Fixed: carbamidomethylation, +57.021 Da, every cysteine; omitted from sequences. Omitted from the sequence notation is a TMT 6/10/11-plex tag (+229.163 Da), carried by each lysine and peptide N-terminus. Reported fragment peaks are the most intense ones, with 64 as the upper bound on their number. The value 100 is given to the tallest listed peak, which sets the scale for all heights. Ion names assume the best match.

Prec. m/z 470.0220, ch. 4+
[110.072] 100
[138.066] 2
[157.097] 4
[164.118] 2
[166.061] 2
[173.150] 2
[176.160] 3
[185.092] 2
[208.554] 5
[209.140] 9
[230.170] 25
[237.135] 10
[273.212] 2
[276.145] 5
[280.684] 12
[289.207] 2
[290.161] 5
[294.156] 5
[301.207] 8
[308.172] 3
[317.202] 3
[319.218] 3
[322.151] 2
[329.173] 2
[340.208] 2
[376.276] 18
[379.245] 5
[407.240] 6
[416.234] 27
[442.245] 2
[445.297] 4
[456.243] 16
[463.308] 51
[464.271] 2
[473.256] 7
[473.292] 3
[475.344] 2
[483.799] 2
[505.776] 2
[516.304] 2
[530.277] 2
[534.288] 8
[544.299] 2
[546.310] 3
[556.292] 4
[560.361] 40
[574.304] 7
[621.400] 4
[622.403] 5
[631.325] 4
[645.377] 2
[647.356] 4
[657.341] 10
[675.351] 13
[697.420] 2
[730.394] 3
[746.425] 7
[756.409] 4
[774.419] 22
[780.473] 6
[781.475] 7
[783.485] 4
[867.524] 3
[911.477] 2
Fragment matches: {"110.072": "Imm-H", "157.097": "int(VG)", "185.092": "int(PS)", "209.140": "int(VH-CO)", "230.170": "intact tag", "237.135": "int(VH)", "273.212": "a1+", "280.684": "y3++", "294.156": "int(HVG)", "301.207": "b1+", "308.172": "int(GIH)", "322.151": "int(HPS)", "340.208": "y4-H2O++", "376.276": "y1+", "407.240": "int(HVGI)", "416.234": "b2+", "445.297": "y2-H2O+", "456.243": "b7++", "463.308": "y2+", "473.256": "b3+", "483.799": "y7++", "505.776": "b8++", "534.288": "b9++", "546.310": "a4+", "556.292": "b4-H2O+", "560.361": "y3+", "574.304": "b4+", "647.356": "a5+", "657.341": "b5-H2O+", "675.351": "b5+", "697.420": "y4+", "746.425": "a6+", "756.409": "b6-H2O+", "774.419": "b6+", "867.524": "y6+", "911.477": "b7+"}
What it could be:
1. AN[+0.9840]GTTVHVGIHPSK	99%
PTMs: deamidation on N2
Elemental formula: C77[13C]8H139N21[15N]2O24
Backbone bonds with an ion: 13 of 13
Precursor neutral mass: 1876.059 Da
Order not shown by the fragments: none

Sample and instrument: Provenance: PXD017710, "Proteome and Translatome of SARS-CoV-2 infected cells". The sample was prepared from Homo sapiens. The peptides result from digestion with trypsin. Peptides were fragmented with HCD and the spectra were recorded on Q Exactive HF.